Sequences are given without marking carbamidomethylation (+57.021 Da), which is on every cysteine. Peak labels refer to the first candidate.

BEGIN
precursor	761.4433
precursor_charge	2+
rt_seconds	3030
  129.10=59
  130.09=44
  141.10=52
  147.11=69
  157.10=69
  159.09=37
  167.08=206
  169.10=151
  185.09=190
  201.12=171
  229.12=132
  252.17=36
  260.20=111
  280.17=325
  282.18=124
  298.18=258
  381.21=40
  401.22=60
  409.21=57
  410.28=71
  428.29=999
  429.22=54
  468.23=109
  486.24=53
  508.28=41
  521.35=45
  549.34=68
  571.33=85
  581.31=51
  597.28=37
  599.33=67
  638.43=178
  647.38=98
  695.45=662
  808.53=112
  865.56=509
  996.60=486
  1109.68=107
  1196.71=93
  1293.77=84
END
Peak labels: 129.10 -> y1-18, 130.09 -> y1-17, 141.10 -> int PA-28, 147.11 -> y1, 157.10 -> int PS-28, 167.08 -> int PS-18, 169.10 -> int PA, 185.09 -> int PS, 201.12 -> a2, 229.12 -> b2, 260.20 -> y2, 282.18 -> int IPA, 298.18 -> a3, 410.28 -> y4-18, 428.29 -> y4, 429.22 -> int PSIM, 486.24 -> int PSIMG, 508.28 -> b5-18, 599.33 -> int PSIMGI, 638.43 -> y6, 647.38 -> y13(2+), 695.45 -> y7, 808.53 -> y8, 865.56 -> y9, 996.60 -> y10, 1109.68 -> y11, 1196.71 -> y12, 1293.77 -> y13
Candidates:
* VEPSIMGIGPIPAIK (confident, 99%)
Chemical formula: C70H120N16O19S
Precursor error: +5.5 ppm
Share of listed intensity explained: 85%
Bonds covered: 11 of 14
Protein match: Acetyl-CoA acetyltransferase, cytosolic (ACAT2, Q9BWD1)
Protein's organism: Homo sapiens
Precursor neutral mass: 1520.872 Da
Order taken from the database: V1-E2, P10-I11, P12-A13

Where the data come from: Taxonomy: Homo sapiens. Ions fragmented via HCD.